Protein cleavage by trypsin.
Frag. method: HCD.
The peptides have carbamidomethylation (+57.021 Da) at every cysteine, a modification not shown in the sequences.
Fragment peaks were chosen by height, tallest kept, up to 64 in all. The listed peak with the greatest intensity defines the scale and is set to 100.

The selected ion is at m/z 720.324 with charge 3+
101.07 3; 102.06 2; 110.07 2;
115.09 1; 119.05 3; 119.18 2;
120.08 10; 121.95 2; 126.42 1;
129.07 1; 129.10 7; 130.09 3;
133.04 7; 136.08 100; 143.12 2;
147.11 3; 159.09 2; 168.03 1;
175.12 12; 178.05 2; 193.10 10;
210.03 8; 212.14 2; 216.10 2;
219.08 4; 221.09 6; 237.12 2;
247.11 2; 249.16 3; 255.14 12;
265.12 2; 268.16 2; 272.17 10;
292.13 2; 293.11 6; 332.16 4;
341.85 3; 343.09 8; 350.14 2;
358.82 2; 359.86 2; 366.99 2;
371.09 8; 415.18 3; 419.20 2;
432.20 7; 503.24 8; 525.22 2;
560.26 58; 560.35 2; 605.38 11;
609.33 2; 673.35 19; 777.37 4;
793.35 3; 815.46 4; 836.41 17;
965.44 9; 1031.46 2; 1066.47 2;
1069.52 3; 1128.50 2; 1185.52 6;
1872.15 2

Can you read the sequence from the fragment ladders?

With a charge of 3+, the precursor at m/z 720.324 amounts to 2157.950 Da as a neutral molecule.

Reading from the C-terminal end, the y series starts at water plus a proton (19.018):
y1 175.12: +156.10 = R
y2 272.17: +97.05 = P
y3 432.20: +160.03 = C(+57.02)
y4 503.24: +71.04 = A
y5 560.26: +57.02 = G
y6 673.35: +113.09 = L/I
y7 836.41: +163.06 = Y
y8 965.44: +129.03 = E
y9 1128.50: +163.06 = Y
y10 1185.52: +57.02 = G
Difference between MH+ and the last y ion: 973.44 = a gap, not read here

b series from the N-terminal end, starting value H+ (1.007):
b2 219.08: +218.07 = a gap that could be A + M(+15.99), or M + S
b3 332.16: +113.08 = L/I
b4 419.20: +87.04 = S
b(n) 1031.46: +612.26 = a gap, not read here

Given the precursor mass, the b ion at 419.20 and the y ion at 1185.52 break bonds that are 555.24 apart: a gap, not read here

That gives [gap 218.07]LS[gap 555.24]GYEYLGACPR; these steps do not settle the rest. Each L may be isoleucine.

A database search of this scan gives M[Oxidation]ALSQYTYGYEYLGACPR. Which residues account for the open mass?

Gap 218.07 -> M[Oxidation]A (218.073)
Gap 555.24 -> QYTY (555.233)
Total: 2157.950 Da calculated, 2157.950 Da from the precursor.

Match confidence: 99%
Peak assignments: 175.12 (y1) | 272.17 (y2) | 432.20 (y3) | 503.24 (y4) | 560.26 (y5) | 673.35 (y6) | 836.41 (y7) | 965.44 (y8) | 1128.50 (y9) | 1185.52 (y10) | 219.08 (b2) | 332.16 (b3) | 419.20 (b4) | 1031.46 (b9) | 255.14 (y2-NH3) | 415.18 (y3-NH3) | 268.16 (b3-CH4SO) | 793.35 (b7-H2O) | 129.07 (int(GA)) | 193.10 (int(YG-CO)) | 216.10 (int(SQ)) | 221.09 (int(YG)) | 237.12 (int(YT-CO)) | 247.11 (int(YT-H2O)) | 265.12 (int(YT)) | 293.11 (int(YE)) | 350.14 (int(GYE)) | 101.07 (Imm-Q) | 102.06 (Imm-E) | 133.04 (Imm-C(cam)) | 136.08 (Imm-Y)